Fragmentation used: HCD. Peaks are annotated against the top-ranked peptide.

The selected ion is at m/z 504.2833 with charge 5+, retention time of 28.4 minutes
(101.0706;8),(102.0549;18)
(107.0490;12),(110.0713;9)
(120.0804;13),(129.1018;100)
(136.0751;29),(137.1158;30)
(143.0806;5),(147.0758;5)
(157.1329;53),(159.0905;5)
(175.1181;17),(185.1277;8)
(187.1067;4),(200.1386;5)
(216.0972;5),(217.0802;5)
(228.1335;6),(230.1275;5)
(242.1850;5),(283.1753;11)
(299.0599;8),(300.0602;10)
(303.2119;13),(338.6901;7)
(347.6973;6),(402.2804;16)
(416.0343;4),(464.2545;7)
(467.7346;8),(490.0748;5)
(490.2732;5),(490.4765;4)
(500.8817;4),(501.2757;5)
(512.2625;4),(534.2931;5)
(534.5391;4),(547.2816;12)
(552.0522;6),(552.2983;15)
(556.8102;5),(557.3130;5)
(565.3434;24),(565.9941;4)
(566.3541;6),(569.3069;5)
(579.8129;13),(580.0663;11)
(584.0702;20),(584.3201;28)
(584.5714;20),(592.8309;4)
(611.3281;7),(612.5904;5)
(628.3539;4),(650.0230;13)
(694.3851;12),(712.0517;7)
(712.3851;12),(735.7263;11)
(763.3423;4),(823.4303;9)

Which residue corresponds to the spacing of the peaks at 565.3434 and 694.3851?
Gap 129.0417: glutamate (E), residue mass 129.0426.

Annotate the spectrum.
  101.07 Imm-Q
  102.05 Imm-E
  136.08 Imm-Y
  157.13 a2
  159.09 Imm-W
  175.12 y1
  185.13 b2
  283.18 y4++
  303.21 y2
  338.69 y5-H2O++
  347.70 y5++
  402.28 y3
  467.73 y7-NH3++
  490.07 y21^5
  490.27 y21^5 iso1
  490.48 y21^5 iso2
  500.88 precursor-NH3^5
  547.28 y9++
  565.34 y4
  569.31 y14+++
  611.33 y10++
  650.02 y17+++
  694.39 y5
  712.05 y18+++
  712.39 y18+++ iso1
  735.73 y19+++
  823.43 y6

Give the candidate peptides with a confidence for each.
ALKAWGGKKENLKAAQEEYVKR
ID confidence: confident, 99%